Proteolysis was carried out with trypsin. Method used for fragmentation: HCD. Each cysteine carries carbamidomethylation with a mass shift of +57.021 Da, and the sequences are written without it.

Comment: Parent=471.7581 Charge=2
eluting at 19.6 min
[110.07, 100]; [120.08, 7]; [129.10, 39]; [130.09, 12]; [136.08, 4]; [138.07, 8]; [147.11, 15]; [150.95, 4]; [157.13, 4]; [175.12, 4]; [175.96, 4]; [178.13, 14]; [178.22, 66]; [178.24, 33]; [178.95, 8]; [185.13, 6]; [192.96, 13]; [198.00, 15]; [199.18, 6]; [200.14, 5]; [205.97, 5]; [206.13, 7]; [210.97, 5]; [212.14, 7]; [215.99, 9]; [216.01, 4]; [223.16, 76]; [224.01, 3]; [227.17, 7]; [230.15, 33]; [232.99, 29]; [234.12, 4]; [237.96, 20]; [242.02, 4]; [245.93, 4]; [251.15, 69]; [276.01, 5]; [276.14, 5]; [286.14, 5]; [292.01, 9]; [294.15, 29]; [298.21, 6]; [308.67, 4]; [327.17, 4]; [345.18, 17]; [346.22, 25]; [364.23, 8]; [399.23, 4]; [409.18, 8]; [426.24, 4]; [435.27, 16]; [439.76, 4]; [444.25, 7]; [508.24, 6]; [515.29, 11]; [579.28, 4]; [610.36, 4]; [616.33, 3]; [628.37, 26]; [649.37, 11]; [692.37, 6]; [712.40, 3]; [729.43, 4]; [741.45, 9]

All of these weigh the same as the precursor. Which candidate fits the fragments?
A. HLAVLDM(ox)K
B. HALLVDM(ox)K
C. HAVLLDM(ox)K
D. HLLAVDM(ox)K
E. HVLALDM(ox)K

D. Matches among the b and y ions: 6 for A, 6 for B, 4 for C, 10 for D and 4 for E.

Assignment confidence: 0.99
What each peak is: immonium H 110.07 | a(2) 223.16 | b(2) 251.15 | y(1)-18 129.10 | y(2)-64 230.15 | y(2) 294.15 | y(6)-64 628.37 | b(3)-18 346.22 | y(3)-64 345.18 | b(4) 435.27 | y(1) 147.11 | y(1)-17 130.09 | b(6) 649.37 | y(5)-64 515.29 | y(7)-64 741.45 | y(3) 409.18 | b(3) 364.23 | LL internal 227.17 | y(4)-64 444.25 | y(6) 692.37 | LA internal 185.13 | LL-28 internal 199.18 | LLA internal 298.21 | y(4) 508.24 | AVD internal 286.14 | y(2)-18 276.14 | LAVD internal 399.23 | y(5) 579.28 | precursor-64^2 439.76 | LA-28 internal 157.13